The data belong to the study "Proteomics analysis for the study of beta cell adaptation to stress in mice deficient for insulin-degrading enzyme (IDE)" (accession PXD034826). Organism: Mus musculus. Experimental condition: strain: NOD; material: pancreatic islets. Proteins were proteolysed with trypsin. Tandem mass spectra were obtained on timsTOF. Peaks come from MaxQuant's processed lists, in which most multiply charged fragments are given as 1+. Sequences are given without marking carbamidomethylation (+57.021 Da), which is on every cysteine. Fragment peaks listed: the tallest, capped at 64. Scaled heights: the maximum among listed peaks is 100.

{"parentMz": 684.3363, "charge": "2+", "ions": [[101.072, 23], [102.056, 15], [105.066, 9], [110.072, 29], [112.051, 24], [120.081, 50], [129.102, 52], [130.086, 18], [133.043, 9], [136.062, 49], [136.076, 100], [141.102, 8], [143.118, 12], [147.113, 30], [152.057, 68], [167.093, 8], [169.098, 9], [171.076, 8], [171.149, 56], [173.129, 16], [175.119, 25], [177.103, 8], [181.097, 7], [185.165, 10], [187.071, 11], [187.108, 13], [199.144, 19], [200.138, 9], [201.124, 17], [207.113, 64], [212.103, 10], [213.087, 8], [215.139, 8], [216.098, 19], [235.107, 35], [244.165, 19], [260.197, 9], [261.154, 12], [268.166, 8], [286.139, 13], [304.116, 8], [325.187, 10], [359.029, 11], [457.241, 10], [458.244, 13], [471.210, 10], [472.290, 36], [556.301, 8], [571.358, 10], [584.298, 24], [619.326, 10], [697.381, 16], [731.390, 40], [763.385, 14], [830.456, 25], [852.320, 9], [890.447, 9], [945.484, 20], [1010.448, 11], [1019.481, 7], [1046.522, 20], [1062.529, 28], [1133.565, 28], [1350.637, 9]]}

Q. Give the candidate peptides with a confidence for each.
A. AYSTDVCVPISR
Estimated confidence: 99%

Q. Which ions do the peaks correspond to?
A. 175.119 y1, 472.290 y4, 571.358 y5, 731.390 y6, 830.456 y7, 945.484 y8, 1046.522 y9, 1133.565 y10, 235.107 b2, 207.113 a2, 304.116 internal STD, 133.043 imm C(cam), 136.076 imm Y

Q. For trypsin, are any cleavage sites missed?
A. No.

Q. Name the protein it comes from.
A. Probable D-lactate dehydrogenase, mitochondrial (Ldhd, Q7TNG8), residues 363 to 374.

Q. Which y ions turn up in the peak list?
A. y1, y4, y5, y6, y7, y8, y9 and y10.